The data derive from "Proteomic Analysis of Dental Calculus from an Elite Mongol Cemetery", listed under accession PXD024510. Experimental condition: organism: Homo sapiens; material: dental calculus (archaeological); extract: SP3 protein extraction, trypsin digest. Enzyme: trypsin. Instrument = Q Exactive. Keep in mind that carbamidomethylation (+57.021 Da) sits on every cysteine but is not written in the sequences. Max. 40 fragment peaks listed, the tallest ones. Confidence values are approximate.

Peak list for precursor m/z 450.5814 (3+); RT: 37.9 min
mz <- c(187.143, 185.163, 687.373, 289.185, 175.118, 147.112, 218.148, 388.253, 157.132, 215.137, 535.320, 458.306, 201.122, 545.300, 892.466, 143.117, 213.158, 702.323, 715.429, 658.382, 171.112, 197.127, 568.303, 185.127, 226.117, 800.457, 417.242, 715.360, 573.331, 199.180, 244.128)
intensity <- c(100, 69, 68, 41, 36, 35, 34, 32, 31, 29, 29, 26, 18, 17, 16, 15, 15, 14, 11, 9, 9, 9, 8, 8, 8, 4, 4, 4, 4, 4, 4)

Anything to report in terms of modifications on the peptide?
Negative.

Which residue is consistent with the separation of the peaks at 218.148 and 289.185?
Here the gap is 71.037, a match for alanine (A) with its residue mass of 71.037.

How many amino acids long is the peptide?
Residue count: 12.

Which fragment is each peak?
- y1 +K, 147.112
- y2 +A, 218.148
- y3 +A, 289.185
- y4 +V, 388.253
- y5 +F, 535.320
- y8 +DEL, 892.466
- y10++ +DK, 568.303
- b2 +TL, 215.137
- b6, 702.323
- y2-NH3, 201.122
- b2-H2O, 197.127
- a2, 187.143
- int. VA-CO, 143.117
- int. VA, 171.112
- int. DK, 244.128

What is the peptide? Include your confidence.
TLDKDELFVAAK
ID confidence: 99%
Runners-up: none in contention

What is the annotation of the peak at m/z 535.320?
The ion y5 accounts for m/z 535.320: the last 5 residues (FVAAK), charge 1+.

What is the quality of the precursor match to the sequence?
The calculated m/z is 450.5819, so the error is -1.1 ppm.